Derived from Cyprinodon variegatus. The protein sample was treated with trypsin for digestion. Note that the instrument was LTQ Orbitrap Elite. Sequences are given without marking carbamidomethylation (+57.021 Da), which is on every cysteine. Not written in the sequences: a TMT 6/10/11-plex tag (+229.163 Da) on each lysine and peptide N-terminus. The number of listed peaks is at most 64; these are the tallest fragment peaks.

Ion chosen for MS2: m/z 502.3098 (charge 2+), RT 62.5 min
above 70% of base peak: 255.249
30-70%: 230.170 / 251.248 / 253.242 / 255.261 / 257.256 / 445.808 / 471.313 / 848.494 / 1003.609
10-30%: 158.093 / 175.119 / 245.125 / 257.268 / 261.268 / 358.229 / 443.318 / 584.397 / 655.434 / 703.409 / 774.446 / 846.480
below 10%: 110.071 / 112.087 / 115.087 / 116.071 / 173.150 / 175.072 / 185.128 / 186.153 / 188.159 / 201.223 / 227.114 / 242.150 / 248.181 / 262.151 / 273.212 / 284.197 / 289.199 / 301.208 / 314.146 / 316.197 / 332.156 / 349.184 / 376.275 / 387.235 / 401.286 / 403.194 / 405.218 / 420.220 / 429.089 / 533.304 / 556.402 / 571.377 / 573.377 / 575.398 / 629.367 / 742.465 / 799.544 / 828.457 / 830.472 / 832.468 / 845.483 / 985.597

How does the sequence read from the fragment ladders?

Precursor neutral mass is 1002.605 Da (m/z 502.3098, charge state 2+).

The y series goes from the C-terminus, and its starting value is water plus a proton (19.018):
y1 175.119: +156.101 = R
y2 262.151: +87.032 = S
y3 349.184: +87.033 = S
y4 420.220: +71.036 = A
y5 533.304: +113.084 = L/I
y7 703.409: +170.105 = possibly A + V, or G + L/I (order not shown)
Interval from the last y ion to the full peptide (MH+): 300.20 = A with the terminal +229.16

Reading the b ions from the N-terminus, with a proton (1.007) as the start:
b1 301.208: +300.201 = A with the terminal +229.16
b2 358.229: +57.021 = G
b3 471.313: +113.084 = L/I
b4 584.397: +113.084 = L/I
b5 655.434: +71.037 = A
b6 742.465: +87.031 = S
Gap from the last b ion to MH+ - H2O: 243.14 = possibly R + S (order not shown)

For the matched peptide, AGIIASSR, the calculated mass is 1002.602 Da. The steps do not tell L from I, so the letters chosen there are not shown by the ladders.

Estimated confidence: 0.99
Fragment assignments: y1 (175.119) | y2 (262.151) | y3 (349.184) | y4 (420.220) | y5 (533.304) | y7 (703.409) | b1 (301.208) | b2 (358.229) | b3 (471.313) | b4 (584.397) | b5 (655.434) | b6 (742.465) | y1-NH3 (158.093) | y2-NH3 (245.125) | y3-NH3 (332.156) | y4-NH3 (403.194) | y6-NH3 (629.367) | a1 (273.212) | a3 (443.318) | a4 (556.402) | precursor (1003.609) | int GII (284.197) | immonium R-NH3 (112.087) | intact tag (230.170)